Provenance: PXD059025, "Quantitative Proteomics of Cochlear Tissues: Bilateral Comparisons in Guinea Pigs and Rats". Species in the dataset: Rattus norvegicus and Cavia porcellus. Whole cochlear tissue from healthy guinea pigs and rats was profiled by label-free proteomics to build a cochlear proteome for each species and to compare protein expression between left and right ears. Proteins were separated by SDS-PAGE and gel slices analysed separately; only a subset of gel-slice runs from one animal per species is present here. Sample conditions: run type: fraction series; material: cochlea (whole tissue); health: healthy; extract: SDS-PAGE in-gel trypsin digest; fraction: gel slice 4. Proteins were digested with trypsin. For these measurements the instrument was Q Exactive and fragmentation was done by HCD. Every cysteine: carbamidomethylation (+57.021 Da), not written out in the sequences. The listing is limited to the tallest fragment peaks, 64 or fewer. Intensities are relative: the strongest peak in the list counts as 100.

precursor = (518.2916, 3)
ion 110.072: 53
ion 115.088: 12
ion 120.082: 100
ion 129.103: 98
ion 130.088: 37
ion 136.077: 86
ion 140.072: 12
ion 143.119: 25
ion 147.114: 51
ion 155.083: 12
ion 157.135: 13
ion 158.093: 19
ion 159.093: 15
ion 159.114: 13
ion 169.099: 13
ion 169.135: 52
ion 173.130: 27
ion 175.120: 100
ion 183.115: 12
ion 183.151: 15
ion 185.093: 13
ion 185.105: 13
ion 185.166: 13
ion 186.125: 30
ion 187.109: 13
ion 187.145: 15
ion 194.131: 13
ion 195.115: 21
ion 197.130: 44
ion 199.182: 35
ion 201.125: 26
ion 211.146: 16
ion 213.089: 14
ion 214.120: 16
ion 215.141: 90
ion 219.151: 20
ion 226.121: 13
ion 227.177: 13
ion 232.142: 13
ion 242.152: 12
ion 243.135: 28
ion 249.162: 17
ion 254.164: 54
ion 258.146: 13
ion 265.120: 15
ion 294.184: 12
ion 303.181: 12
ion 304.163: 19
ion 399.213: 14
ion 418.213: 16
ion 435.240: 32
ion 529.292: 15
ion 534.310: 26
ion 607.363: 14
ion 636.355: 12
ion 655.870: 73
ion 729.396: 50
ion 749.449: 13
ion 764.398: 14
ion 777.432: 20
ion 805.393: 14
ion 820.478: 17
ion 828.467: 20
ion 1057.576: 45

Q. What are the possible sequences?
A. LEPRPPVTEVPYR (99%)

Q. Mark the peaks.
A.
| m/z | ion |
|---|---|
| 175.120 | y1 |
| 215.141 | a2 |
| 136.077 | imm Y |
| 655.870 | y11(2+) |
| 1057.576 | y9 |
| 435.240 | y3 |
| 243.135 | b2 |
| 534.310 | y4 |
| 158.093 | y1-NH3 |
| 418.213 | y3-NH3 |
| 529.292 | y9(2+) |
| 764.398 | y6 |
| 294.184 | internal PPV |

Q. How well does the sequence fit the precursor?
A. Calc. m/z 518.2876, error +7.7 ppm.

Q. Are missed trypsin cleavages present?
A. None present.